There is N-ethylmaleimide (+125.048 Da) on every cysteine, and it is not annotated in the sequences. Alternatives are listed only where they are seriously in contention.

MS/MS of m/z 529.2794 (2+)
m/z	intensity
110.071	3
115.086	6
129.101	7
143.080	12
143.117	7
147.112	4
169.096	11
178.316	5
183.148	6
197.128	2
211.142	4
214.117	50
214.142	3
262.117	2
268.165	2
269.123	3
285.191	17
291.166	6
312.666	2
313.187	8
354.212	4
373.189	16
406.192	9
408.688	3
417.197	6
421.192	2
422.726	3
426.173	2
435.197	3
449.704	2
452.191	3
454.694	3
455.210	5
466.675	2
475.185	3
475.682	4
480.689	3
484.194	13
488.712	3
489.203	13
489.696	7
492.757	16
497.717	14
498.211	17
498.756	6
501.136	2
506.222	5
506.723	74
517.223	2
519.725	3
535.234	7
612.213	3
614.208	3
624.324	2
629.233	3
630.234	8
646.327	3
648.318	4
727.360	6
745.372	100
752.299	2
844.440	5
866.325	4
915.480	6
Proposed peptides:
1. AAAVPIEN[+0.9840]GSK (prob. 99%)
Chemical formula: C45H76N12O17
Theoretical neutral mass: 1056.5451 Da
Precursor error: -0.8 ppm
Explained intensity: 51%
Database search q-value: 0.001
Measured neutral mass: 1056.544 Da
Fragment assignments: {"y7": 745.372, "b3": 214.117, "a4": 285.191, "y7++": 373.189, "b2": 143.080, "y4": 406.192, "b4": 313.187, "y1-H2O": 129.101, "y5": 535.234, "y9": 915.480, "a2": 115.086, "y3": 291.166, "int(PI-CO)": 183.148, "y7-H2O": 727.360, "y8": 844.440, "int(PIEN[+0.9840])": 455.210, "y6": 648.318, "int(PI)": 211.142, "y1": 147.112, "y8++": 422.726, "y5-H2O": 517.223, "int(VP)": 197.128, "int(AVP)": 268.165}

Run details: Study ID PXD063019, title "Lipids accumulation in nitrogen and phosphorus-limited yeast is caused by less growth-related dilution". Species in the dataset: Yarrowia lipolytica and Rhodotorula toruloides. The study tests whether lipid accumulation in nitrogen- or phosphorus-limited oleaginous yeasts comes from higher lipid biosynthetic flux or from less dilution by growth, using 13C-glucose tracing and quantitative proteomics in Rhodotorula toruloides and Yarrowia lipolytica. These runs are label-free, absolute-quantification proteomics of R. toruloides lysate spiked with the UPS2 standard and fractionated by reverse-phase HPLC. Recorded for this sample: strain: IFO0880; material: cells; method: label-free data-dependent acquisition, Orbitrap Fusion Lumos. enzyme=trypsin. These are HCD spectra.